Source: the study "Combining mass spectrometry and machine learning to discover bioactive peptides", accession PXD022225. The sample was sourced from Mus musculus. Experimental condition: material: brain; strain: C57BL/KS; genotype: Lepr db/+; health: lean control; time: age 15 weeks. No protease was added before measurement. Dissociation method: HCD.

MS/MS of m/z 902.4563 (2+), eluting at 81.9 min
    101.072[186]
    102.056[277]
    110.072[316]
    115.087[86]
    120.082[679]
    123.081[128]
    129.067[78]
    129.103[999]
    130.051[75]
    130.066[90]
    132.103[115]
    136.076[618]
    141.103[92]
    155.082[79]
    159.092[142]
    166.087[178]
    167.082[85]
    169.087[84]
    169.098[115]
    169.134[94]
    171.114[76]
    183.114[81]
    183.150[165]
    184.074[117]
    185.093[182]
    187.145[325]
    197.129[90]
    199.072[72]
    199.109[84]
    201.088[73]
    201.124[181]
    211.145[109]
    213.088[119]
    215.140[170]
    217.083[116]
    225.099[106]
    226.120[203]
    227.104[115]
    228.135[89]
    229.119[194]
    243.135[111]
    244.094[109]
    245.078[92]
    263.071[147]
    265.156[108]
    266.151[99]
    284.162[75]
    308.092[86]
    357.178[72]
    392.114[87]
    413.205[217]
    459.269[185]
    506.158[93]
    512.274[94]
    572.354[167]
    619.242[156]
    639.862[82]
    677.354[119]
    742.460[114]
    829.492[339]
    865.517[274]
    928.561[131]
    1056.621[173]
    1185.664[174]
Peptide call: M[+15.9949]DENLEQVSGIIGNLR (prob. 99%)
Modified residues: oxidation on M1
Elemental formula: C74H126N22O28S
Error: +8.2 ppm
Matched intensity: 22%
Bond coverage: 10 of 15
Source protein: Synaptosomal-associated protein 25 (Snap25, P60879)
Ions assigned:
101.07  imm. Q
102.06  imm. E
199.07  b2-CH4SO
263.07  b2
392.11  b3
459.27  y4
506.16  b4
572.35  y5
619.24  b5
742.46  y7
829.49  y8
928.56  y9
1056.62  y10
1185.66  y11